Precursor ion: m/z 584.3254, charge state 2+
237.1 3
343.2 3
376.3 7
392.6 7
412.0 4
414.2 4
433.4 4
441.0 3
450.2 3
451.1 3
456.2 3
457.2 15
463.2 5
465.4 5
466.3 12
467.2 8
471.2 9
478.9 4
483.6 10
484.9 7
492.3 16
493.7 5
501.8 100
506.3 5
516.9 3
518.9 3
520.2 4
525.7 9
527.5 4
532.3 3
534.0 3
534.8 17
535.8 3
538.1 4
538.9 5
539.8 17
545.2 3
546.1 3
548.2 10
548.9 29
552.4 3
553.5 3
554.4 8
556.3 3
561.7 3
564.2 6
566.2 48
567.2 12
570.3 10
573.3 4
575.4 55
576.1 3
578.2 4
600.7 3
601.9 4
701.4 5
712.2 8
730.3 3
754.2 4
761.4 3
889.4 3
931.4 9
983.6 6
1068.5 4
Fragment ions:
  237.1 y2 +AF
  467.2 y4 +TE
  566.2 y5 +V
  343.2 b1 +(tmt)-L
  701.4 b5
  931.4 b7 +TE
  548.2 y5-H2O
  575.4 p-H2O^2
  567.2 y5 iso1
Peptide call: (tmt)-LSATVTEAF, good, 85%
Modifications: a TMT 6/10/11-plex tag on the N-terminus
Molecular formula: C50[13C]4H87N10[15N]O17
Theoretical neutral mass: 1166.6386 Da
Bond coverage: 4 of 8
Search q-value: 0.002
Precursor neutral mass: 1166.636 Da

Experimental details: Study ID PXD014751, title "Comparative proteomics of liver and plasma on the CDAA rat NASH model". The sample analysed here came from Rattus norvegicus. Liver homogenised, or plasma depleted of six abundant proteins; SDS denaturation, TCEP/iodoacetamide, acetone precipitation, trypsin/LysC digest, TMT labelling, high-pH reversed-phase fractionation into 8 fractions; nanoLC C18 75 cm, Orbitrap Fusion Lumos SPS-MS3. Digestion was done with trypsin. Fragmentation: CID; instrument: Orbitrap Fusion Lumos. Low-resolution MS/MS; allow 0.5 m/z on fragment masses.